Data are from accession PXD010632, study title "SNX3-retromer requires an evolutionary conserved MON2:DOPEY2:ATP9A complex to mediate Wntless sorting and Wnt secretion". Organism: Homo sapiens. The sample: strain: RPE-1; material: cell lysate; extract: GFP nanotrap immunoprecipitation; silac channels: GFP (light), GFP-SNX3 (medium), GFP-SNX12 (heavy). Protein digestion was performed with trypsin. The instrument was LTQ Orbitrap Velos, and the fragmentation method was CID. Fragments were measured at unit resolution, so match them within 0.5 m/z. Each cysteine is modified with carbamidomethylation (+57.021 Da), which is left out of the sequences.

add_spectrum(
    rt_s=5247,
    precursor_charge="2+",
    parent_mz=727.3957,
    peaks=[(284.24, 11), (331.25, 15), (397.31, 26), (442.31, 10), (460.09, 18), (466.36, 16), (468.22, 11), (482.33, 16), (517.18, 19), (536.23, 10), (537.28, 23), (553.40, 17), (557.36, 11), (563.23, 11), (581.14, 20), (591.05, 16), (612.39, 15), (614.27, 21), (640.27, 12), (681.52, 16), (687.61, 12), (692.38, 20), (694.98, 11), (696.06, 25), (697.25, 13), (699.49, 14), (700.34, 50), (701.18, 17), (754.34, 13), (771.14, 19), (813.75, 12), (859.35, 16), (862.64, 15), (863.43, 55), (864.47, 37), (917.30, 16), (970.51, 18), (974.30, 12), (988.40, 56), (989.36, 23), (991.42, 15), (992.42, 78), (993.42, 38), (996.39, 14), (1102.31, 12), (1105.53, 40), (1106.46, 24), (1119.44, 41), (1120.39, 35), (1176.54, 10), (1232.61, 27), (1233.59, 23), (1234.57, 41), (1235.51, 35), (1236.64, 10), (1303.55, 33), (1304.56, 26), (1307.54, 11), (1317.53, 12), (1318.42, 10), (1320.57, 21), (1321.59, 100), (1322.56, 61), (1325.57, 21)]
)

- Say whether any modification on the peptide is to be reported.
  Yes: a SILAC label on K1 and a SILAC label on K12.

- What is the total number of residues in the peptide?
  It contains 12 residues.

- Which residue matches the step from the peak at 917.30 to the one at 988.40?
  Delta = 71.10; match: alanine (A) (residue mass 71.04).

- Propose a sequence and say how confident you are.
  K[+4.0251]SEIEYYAMLAK[+4.0251]
Conf.: almost certain, 99%

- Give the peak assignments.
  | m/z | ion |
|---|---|
| 466.36 | y4 |
| 537.28 | y5 |
| 553.40 | y9²⁺ |
| 563.23 | a5 |
| 700.34 | y6 |
| 701.18 | y6 13C |
| 754.34 | b6 |
| 863.43 | y7 |
| 864.47 | y7 13C |
| 917.30 | b7 |
| 970.51 | b8-H2O |
| 988.40 | b8 |
| 989.36 | b8 13C |
| 992.42 | y8 |
| 993.42 | y8 13C |
| 1105.53 | y9 |
| 1106.46 | y9 13C |
| 1119.44 | b9 |
| 1120.39 | b9 13C |
| 1232.61 | b10 |
| 1233.59 | b10 13C |
| 1234.57 | y10 |
| 1235.51 | y10 13C |
| 1303.55 | b11 |
| 1321.59 | y11 |
| 1322.56 | y11 13C |

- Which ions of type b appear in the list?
  b6, b7, b8, b9, b10 and b11.

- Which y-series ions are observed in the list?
  y4, y5, y6, y7, y8, y9, y10 and y11.

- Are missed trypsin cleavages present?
  Zero missed sites.

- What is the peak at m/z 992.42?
  The signal at m/z 992.42 corresponds to y8, namely the last 8 residues (EYYAMLAK), charge 1+.